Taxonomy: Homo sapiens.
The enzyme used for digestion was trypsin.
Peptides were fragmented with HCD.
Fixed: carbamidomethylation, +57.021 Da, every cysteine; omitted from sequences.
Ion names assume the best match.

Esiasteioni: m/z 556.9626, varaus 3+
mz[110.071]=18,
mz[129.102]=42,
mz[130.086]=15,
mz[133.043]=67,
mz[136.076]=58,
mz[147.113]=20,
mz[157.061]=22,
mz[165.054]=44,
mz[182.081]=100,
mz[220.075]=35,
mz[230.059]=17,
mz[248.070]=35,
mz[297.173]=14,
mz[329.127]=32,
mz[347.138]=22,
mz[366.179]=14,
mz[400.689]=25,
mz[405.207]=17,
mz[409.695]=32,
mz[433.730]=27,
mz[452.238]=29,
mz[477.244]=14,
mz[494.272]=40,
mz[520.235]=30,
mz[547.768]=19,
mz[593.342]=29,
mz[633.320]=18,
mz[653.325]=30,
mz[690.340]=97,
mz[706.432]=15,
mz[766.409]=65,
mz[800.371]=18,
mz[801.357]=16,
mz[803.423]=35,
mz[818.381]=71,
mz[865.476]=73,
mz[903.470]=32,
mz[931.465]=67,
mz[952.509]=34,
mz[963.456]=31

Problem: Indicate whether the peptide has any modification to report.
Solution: No modification to report.

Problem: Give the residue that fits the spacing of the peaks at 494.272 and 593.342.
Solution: The observed gap, 99.070, agrees with the residue mass of valine (V), 99.068.

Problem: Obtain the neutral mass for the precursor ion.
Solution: By the relation M = (m/z − 1.00728) × 3, M is 1667.866 Da.

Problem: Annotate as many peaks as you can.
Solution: 147.113 (y1 +K), 405.207 (y4 +NSG), 520.235 (y5 +D), 633.320 (y6 +L), 690.340 (y7 +G), 803.423 (y8 +L), 963.456 (y9 +C), 494.272 (b4), 593.342 (b5 +V), 297.173 (b5 2+), 433.730 (b7 2+ +LC), 129.102 (y1-H2O), 130.086 (y1-NH3), 477.244 (b4-NH3), 366.179 (internal EVH), 110.071 (immonium H), 133.043 (immonium C(cam))

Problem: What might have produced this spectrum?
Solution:
  KEVHVLCLGLDNSGK: 99%

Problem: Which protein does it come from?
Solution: ADP-ribosylation factor-like protein 6 (ARL6, Q9H0F7), residues 16 to 30.